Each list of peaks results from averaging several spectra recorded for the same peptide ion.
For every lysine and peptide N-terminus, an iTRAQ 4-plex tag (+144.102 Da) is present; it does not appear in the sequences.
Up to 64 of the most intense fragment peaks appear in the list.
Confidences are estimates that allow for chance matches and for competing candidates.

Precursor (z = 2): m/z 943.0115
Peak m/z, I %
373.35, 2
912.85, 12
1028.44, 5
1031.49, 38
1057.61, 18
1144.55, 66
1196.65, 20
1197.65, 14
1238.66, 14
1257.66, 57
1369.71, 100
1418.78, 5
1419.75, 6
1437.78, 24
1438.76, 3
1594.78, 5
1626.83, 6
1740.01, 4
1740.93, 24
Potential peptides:
1) GSNIIILDSYTDSAK [0.60]
Fragment assignments: 1057.61 [b_9], 1238.66 [y_10-18], 1369.71 [y_11], 1418.78 [b_12-18], 1419.75 [b_12-17], 1594.78 [b_14]

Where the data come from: Sample from Arabidopsis thaliana. The technique used to fragment the peptides was CID. Expect fragment mass errors of up to 0.5 m/z.